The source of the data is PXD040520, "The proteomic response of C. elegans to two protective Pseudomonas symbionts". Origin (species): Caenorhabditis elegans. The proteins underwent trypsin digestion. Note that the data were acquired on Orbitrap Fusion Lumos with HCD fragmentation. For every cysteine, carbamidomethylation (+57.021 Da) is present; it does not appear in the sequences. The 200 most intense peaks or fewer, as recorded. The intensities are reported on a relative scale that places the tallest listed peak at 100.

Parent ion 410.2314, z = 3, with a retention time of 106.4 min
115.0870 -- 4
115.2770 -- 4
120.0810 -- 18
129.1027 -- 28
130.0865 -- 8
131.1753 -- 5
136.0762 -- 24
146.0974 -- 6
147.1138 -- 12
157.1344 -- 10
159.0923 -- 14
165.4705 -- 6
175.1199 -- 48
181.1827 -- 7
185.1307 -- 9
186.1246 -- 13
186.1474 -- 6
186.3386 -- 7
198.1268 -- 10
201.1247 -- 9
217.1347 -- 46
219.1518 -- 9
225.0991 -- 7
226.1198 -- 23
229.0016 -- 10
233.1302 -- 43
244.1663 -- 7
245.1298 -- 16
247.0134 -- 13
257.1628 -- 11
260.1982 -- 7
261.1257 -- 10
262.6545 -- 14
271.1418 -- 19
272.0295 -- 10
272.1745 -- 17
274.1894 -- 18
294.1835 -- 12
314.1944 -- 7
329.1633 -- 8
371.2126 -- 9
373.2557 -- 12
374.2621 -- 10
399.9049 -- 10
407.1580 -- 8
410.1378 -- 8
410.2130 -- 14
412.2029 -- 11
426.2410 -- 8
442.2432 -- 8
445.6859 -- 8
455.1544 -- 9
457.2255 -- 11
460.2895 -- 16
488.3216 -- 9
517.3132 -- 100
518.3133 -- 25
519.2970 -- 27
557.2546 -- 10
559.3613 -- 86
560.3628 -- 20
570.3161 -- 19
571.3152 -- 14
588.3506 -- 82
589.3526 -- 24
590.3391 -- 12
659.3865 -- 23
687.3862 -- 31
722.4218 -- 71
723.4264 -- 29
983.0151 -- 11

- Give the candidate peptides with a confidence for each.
  1) QAAWLAAGSVVR: secure

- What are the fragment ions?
  y(5) at 517.3132, y(6) at 588.3506, y(1) at 175.1199, y(5) M+1 at 518.3133, y(6) M+1 at 589.3526, y(7) at 659.3865, b(3) at 271.1418, y(2) at 274.1894, y(4) at 460.2895, Imm-W at 159.0923, y(3) at 373.2557, y(2)-17 at 257.1628, b(4) at 457.2255, internal AWL at 371.2126, internal AAW at 329.1633

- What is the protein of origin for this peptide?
  Vitellogenin-2 (vit-2, P05690), residues 457 to 468.

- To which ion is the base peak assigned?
  You are looking at y(5) at m/z 517.3132, which corresponds to the last 5 residues (GSVVR), charge 1+.